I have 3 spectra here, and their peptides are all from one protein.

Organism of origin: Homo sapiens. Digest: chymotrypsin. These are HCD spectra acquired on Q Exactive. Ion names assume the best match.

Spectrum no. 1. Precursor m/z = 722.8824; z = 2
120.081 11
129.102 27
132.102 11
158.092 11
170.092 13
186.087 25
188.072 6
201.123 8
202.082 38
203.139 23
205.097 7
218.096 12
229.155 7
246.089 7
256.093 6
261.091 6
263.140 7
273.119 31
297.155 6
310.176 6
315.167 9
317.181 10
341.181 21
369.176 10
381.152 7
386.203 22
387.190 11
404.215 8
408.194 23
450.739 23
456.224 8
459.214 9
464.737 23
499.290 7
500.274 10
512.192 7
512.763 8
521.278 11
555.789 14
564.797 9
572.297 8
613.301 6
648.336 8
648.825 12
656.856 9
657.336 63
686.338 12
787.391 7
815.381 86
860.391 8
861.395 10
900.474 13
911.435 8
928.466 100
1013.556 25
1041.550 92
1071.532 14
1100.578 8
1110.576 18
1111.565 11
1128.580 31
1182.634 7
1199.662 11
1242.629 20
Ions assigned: y1 +L at 132.102; y2 +A at 203.139; y3 +N at 317.181; y4 +S at 404.215; y11 at 1199.662; b2 +NM at 246.089; b4 +GR at 459.214; b5 +I at 572.297; b6 +N at 686.338; b7 +E at 815.381; b7(2+) at 408.194; b8 +I at 928.466; b8(2+) at 464.737; b9 +L at 1041.550; b9(2+) at 521.278; b10 +S at 1128.580; b10(2+) at 564.797; b11 +N at 1242.629; b12(2+) +A at 657.336; y4-H2O at 386.203; y4-NH3 at 387.190; y5-H2O at 499.290; y5-NH3 at 500.274; y11-NH3 at 1182.634; y12-H2O(2+) at 656.856; b8-NH3 at 911.435; b8-NH3(2+) at 456.224; b9-NH3(2+) at 512.763; b10-H2O at 1110.576; b10-NH3 at 1111.565; b10-H2O(2+) at 555.789; b11-NH3(2+) at 613.301; b12-H2O(2+) at 648.336; b12-NH3(2+) at 648.825; a2 at 218.096; a7 at 787.391; a8 at 900.474; a9 at 1013.556; internal-NA-CO at 158.092; internal-NA at 186.087; internal-LS at 201.123; internal-SN at 202.082; internal-SNA at 273.119; internal-LSN-H2O at 297.155; internal-LSN at 315.167
Hits:
1. NMGRINEILSNAL - confident

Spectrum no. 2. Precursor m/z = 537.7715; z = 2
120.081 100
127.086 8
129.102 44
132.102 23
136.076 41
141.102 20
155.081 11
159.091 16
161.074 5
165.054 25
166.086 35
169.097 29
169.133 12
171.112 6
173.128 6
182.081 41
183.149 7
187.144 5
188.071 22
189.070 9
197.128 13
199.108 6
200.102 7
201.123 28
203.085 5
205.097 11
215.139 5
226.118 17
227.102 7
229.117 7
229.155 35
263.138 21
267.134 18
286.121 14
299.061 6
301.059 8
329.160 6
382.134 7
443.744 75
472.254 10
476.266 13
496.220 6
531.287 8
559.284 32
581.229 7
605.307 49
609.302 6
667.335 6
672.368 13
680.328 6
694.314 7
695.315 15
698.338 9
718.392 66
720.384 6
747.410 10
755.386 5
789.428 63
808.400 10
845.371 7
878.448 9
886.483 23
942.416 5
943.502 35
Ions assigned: y1 +L at 132.102; y4 +RMG at 476.266; y5 +E at 605.307; y6 +I at 718.392; y7 +A at 789.428; y8 +P at 886.483; y8(2+) at 443.744; y9 +G at 943.502; y9(2+) at 472.254; b2 +MG at 189.070; b3 +P at 286.121; b7 at 755.386; y2-H2O at 171.112; a2 at 161.074; internal-GPA at 226.118
Hits:
1. MGPAIERMGL - probable

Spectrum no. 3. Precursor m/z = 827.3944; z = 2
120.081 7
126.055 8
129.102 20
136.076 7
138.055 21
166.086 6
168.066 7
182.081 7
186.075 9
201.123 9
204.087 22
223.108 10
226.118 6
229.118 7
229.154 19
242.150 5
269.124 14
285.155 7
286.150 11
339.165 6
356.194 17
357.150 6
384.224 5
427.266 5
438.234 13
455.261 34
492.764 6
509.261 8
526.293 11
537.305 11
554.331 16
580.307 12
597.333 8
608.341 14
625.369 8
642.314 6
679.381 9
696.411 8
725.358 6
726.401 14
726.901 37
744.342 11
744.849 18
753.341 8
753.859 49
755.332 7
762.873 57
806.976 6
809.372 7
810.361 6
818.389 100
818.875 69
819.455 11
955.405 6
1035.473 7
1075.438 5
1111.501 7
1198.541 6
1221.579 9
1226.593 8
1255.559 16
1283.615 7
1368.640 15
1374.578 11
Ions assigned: y1 +F at 166.086; y2 +G at 223.108; y9 at 955.405; y11 +GV at 1111.501; y12 +S at 1198.541; y13 +G at 1255.559; y14 +I at 1368.640; y15(2+) +R at 762.873; b2 +ER at 286.150; b9(2+) at 492.764; b15(2+) at 744.849; b2-NH3 at 269.124; b12-NH3 at 1226.593; b13-NH3 at 1283.615; b13-NH3(2+) at 642.314; precursor-H2O(2+) at 818.389; precursor-NH3(2+) at 818.875; internal-VE-CO at 201.123; internal-VE at 229.118; immonium F at 120.081
Hits:
1. ERIGSGVERMGAGMGF - confident

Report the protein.
Heterogeneous nuclear ribonucleoprotein M (HNRNPM, P52272).

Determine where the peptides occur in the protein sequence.
NMGRINEILSNAL (368-380), ERIGSGVERMGAGMGF (477-492), MGPAIERMGL (518-527).

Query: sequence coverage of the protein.
39 of its 730 residues (5%).